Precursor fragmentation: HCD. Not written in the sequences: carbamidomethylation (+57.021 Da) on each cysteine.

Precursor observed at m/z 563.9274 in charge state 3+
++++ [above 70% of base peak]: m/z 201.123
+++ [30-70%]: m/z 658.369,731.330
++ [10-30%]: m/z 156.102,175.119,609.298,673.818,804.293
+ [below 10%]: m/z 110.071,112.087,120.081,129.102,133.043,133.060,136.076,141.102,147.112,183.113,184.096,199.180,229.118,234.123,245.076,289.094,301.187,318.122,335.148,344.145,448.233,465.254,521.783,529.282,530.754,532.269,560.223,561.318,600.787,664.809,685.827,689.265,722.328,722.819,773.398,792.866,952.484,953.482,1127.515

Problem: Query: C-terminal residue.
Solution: R (arginine).

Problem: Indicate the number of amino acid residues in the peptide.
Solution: Residues: 13.

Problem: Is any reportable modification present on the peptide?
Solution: No, none.

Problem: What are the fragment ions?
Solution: imm. R-NH3 = 112.087; imm. C(cam) = 133.043; y1 = 175.119; a2 = 201.123; b2 = 229.118; internal-DE = 245.076; internal-CQ = 289.094; y2-NH3 = 318.122; y2 = 335.148; b3 = 344.145; y3 = 448.233; y7 2+ = 465.254; y8 2+ = 529.282; internal-CQRD = 560.223; y4 = 561.318; y9-NH3 2+ = 600.787; y9 2+ = 609.298; y5 = 658.369; y10-H2O 2+ = 664.809; y10 2+ = 673.818; y11-H2O 2+ = 722.328; y11-NH3 2+ = 722.819; y11 2+ = 731.330; y6 = 773.398

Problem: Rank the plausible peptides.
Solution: DIDECQRDPLLCR (99%)

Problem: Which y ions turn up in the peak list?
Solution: y1, y2, y3, y4, y5, y6, y7, y8, y9, y10 and y11.

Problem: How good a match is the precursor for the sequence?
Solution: From the calculated m/z, 563.9276, an error of -0.4 ppm follows.

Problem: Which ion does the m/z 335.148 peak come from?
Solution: The signal at m/z 335.148 corresponds to y2, namely the last 2 residues (CR), charge 1+.